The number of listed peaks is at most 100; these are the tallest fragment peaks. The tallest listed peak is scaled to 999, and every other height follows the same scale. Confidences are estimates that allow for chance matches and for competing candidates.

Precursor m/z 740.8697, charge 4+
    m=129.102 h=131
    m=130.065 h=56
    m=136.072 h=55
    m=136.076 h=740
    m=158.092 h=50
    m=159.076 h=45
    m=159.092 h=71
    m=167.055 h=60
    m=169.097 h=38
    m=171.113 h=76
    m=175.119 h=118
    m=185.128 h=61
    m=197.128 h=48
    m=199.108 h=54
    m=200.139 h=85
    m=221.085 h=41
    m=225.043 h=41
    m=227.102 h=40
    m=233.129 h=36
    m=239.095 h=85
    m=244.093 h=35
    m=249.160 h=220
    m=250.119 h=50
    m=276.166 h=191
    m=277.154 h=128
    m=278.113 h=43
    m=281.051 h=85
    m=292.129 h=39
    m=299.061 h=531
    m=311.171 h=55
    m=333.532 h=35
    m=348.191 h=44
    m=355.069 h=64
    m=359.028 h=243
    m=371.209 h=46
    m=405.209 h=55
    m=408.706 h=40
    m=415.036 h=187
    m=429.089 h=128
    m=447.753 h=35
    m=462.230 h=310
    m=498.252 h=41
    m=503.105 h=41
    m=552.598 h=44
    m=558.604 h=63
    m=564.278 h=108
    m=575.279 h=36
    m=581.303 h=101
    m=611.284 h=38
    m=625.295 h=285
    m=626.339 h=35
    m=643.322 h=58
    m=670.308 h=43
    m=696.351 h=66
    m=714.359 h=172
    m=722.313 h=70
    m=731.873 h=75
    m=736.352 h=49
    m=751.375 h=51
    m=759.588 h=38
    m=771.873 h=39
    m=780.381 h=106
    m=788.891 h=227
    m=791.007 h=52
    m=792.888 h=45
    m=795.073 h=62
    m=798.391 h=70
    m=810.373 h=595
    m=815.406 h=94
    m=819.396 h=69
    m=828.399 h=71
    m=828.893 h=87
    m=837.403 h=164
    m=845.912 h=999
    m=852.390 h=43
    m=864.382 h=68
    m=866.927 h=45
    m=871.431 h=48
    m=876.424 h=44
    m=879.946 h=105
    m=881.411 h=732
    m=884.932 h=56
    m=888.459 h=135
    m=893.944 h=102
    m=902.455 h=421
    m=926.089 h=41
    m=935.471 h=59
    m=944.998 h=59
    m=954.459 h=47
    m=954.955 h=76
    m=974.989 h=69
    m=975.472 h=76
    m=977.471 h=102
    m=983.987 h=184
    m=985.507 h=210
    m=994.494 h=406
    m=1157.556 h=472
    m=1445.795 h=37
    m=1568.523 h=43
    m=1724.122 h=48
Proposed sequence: KAEQWATGLKYDANNIYLAANYGETR
How sure: almost certain
Modifications: none; Calculated mass: 2959.4464 Da; Precursor error: +1.1 ppm; Bonds covered: 18 of 25; From protein: Outer membrane porin F (ompF, P02931); Location: 232-257; Protein's organism: Escherichia coli; Neutral mass: 2959.450 Da; Residues the ladder does not order: K1-A2, E3-W5, G8-L9, K10-D12, A20-N21
Marked peaks: y1 (175.119), y2 (276.166), y3 (405.209), y4 (462.230), y5 (625.295), y7 (810.373), y8 (881.411), y9 (994.494), y10 (1157.556), b2 (200.139), b5 (643.322), b6 (714.359), b7 (815.406), b9 (985.507), b12 2+ (696.351), b13 2+ (731.873), b14 2+ (788.891), b15 2+ (845.912), b15 3+ (564.278), b16 2+ (902.455), b17 2+ (983.987), y1-NH3 (158.092), y6-NH3 (722.313), y8-NH3 (864.382), y9-NH3 (977.471), b3-H2O (311.171), b14-NH3 2+ (780.381), b15-NH3 2+ (837.403), b16-NH3 2+ (893.944), b17-H2O 2+ (974.989), b17-NH3 2+ (975.472), internal TG (159.076), internal GL (171.113), internal LA (185.128), internal IY-CO (249.160), internal NY-CO (250.119), internal IY (277.154), internal NY (278.113), internal YLA (348.191), imm. Y (136.076), imm. W (159.092)

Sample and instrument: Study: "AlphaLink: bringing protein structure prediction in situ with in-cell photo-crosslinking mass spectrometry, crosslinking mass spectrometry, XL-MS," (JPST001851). Source organism: Escherichia coli. Sample details: run type: fraction series; strain: K12; material: cells; treatment: photo-leucine labelling and in-cell UV crosslinking; dose: 0.75 mM photo-leucine; time: 22 h growth; medium: M9 minimal medium with 0.2% glucose; extract: membrane fraction, crosslinked peptides enriched by SCX and SEC; fraction: SCX20_SEC6. Digestion: trypsin. Analysis was carried out on Orbitrap Fusion Lumos.